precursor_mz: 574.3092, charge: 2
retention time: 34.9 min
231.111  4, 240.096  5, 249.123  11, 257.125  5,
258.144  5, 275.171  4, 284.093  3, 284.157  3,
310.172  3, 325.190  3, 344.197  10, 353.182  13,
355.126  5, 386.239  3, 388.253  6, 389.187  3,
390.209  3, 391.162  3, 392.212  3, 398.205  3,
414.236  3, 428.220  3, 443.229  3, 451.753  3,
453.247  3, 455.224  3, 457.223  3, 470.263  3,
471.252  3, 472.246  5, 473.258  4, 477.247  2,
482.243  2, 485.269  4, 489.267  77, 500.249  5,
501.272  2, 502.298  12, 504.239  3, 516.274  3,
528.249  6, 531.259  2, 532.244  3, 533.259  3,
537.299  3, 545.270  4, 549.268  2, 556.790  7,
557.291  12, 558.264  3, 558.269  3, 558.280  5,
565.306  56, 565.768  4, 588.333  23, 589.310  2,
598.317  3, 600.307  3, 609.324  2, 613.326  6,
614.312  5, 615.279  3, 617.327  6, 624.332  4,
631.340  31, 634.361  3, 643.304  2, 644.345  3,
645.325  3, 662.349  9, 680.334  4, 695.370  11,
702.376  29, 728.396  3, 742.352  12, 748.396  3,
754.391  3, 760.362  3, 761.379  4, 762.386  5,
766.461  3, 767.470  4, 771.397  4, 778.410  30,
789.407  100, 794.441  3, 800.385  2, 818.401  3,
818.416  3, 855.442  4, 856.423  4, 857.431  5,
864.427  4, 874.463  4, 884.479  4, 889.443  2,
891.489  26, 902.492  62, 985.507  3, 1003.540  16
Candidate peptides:
1) QQLFENIQK [99%]
Elemental formula: C51H82N14O16; Monoisotopic mass: 1146.6033 Da; Backbone bonds with an ion: 6 of 8; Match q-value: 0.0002; Protein: Orotidine 5'-phosphate decarboxylase (pyrF, A0AA95HK84); Species: Phocaeicola dorei
Fragment matches:
275.171 → y(2)
388.253 → y(3)
502.298 → y(4)
631.340 → y(5)
778.410 → y(6)
891.489 → y(7)
257.125 → b(2)
760.362 → b(6)
258.144 → y(2)-17
485.269 → y(4)-17
613.326 → y(5)-18
614.312 → y(5)-17
761.379 → y(6)-17
874.463 → y(7)-17
501.272 → y(8)-18^2+
240.096 → b(2)-17
353.182 → b(3)-17
500.249 → b(4)-17
742.352 → b(6)-18
855.442 → b(7)-18
856.423 → b(7)-17
565.306 → precursor-18^2+
391.162 → internal FEN

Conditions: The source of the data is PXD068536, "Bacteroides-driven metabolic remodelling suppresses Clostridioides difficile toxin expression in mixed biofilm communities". The sample was obtained from Phocaeicola dorei CL02T00C15. The sample: strain: CL02T00C15; medium: SAB+ broth. Proteolysis was carried out with trypsin. Instrument for these spectra: timsTOF Pro.